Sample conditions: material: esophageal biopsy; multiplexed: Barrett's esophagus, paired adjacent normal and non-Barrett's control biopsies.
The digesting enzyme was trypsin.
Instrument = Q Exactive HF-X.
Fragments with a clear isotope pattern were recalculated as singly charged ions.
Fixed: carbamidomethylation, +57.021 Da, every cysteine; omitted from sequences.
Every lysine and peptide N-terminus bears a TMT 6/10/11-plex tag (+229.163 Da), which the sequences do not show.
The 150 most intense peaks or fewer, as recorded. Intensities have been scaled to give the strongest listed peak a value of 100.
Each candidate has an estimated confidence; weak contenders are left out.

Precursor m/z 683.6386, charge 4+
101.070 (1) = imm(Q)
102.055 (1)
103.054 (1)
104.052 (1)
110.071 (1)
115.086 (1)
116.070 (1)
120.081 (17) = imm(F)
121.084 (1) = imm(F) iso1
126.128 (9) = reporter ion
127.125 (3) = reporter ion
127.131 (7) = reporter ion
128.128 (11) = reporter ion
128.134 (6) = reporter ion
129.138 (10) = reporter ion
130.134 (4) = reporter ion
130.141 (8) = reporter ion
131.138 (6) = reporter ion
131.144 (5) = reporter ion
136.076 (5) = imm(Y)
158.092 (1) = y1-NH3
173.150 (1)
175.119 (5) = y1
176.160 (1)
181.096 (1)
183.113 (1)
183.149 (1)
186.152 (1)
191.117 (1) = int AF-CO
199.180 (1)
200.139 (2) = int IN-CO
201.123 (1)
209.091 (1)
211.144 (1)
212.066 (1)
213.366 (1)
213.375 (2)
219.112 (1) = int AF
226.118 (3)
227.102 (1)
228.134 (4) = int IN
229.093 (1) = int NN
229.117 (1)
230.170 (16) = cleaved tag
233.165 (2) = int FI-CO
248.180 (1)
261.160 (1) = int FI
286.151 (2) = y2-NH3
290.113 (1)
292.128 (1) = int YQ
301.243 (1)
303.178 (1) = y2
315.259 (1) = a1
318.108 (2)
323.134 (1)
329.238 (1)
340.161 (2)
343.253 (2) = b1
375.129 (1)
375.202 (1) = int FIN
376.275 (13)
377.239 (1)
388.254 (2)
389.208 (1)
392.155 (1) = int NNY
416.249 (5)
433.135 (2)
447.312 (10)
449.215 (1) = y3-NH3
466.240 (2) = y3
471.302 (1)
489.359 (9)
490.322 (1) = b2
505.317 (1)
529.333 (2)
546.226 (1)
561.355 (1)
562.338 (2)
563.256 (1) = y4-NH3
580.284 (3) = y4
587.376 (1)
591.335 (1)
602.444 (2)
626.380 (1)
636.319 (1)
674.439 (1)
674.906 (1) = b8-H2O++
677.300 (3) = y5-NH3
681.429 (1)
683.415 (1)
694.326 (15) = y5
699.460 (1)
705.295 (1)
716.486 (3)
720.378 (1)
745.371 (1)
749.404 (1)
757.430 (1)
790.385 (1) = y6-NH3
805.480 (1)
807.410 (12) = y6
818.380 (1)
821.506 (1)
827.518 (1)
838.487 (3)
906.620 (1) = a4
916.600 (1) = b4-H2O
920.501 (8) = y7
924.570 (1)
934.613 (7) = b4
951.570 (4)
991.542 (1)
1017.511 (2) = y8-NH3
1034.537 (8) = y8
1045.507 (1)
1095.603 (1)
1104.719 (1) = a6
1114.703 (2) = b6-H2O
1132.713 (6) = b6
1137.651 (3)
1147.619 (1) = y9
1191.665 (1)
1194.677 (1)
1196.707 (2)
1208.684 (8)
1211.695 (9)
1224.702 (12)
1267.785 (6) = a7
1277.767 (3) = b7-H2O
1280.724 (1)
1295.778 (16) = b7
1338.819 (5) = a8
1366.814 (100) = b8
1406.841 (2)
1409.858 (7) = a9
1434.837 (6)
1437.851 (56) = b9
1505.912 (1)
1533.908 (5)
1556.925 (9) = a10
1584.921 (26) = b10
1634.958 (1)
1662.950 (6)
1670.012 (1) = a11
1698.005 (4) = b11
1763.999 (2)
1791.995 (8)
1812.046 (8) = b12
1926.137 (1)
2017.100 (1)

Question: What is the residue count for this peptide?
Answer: It has 19 residues.

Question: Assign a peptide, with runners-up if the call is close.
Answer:
* LFSKPTYAAFINLLNNYQR (very strong)

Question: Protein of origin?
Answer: Uridylate-specific endoribonuclease (ENDOU, P21128), residues 193 to 211.